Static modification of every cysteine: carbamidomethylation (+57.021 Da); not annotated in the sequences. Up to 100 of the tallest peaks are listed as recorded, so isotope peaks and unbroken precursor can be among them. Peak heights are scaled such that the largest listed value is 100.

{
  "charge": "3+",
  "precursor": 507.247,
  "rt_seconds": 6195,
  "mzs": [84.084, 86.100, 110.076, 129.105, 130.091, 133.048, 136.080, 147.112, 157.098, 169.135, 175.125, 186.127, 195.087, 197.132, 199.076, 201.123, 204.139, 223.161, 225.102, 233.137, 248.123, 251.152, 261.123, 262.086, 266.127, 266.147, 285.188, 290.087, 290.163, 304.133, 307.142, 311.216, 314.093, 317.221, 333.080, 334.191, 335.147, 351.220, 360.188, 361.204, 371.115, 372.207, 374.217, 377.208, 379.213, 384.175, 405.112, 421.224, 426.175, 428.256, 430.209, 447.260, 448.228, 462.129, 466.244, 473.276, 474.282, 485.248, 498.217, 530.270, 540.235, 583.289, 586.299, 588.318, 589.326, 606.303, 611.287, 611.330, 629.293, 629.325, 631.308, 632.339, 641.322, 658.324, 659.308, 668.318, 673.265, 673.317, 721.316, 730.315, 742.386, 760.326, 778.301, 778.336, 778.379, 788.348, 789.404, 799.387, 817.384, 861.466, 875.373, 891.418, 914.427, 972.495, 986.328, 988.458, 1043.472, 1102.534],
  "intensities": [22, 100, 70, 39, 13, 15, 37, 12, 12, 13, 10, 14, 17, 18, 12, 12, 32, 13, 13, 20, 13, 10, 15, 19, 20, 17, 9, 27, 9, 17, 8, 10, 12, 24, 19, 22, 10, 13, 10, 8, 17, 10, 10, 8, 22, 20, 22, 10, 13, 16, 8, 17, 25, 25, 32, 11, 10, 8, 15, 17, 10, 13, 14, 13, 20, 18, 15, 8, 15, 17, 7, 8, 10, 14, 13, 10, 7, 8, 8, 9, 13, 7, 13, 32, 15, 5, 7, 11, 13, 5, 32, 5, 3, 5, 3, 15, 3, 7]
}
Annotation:
mz,ion
147.112,y1
266.127,b3
317.221,y3
361.204,b4-H2O
379.213,b4
428.256,y4-H2O
448.228,b5-H2O
466.244,b5
606.303,y5
611.287,b6-H2O
629.293,b6
721.316,y6
742.386,b7
760.326,y7-H2O
778.336,y7
891.418,y8
914.427,b9
Candidates, best first:
  AGHLSYLGDCEIGK 99%
Modifications: only the fixed ones
Formula: C65H102N18O22S
Calculated mass: 1518.7137 Da
Taxon: Helicobacter pylori
Measured neutral mass: 1518.719 Da
Order not shown by the fragments: A1-H3, C10-E11, I12-G13

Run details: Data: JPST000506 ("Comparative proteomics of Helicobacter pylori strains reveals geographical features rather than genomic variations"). Sample details: organism: Helicobacter pylori. Digest: trypsin.